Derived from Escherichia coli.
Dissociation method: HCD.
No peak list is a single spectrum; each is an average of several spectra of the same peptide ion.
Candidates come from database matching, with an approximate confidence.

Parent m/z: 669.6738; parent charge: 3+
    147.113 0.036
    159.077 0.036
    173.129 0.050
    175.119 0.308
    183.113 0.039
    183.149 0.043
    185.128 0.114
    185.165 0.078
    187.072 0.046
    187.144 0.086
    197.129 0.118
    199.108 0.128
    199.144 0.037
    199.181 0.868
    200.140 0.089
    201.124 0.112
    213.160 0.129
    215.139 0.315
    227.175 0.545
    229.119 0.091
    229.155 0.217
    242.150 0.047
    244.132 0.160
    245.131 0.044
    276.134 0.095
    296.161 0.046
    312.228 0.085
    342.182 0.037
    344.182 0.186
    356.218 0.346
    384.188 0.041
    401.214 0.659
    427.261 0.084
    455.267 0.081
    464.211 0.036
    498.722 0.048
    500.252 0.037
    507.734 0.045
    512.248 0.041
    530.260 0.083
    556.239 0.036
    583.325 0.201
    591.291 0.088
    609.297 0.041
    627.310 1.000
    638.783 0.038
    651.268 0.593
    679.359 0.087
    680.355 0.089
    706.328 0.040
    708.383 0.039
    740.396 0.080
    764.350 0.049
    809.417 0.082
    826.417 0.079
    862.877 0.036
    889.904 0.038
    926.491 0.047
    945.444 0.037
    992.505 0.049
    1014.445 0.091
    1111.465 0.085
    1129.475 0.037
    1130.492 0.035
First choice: ILELAGF(no2)LDSYIPEPER, fairly confident
PTMs: nitration on F7; Elemental formula: C91H139N21O30; Monoisotopic mass: 2005.9997 Da; Matched intensity: 51%; Cleavages seen: 7 of 16
Ions assigned:
175.119 → y1
401.214 → y3
530.260 → y4
627.310 → y5
740.396 → y6
227.175 → b2
356.218 → b3
384.188 → y3-NH3
512.248 → y4-H2O
609.297 → y5-H2O
199.181 → a2
185.128 → internal LA
201.124 → internal LD-CO
229.119 → internal LD
242.150 → internal LAG
427.261 → internal LELA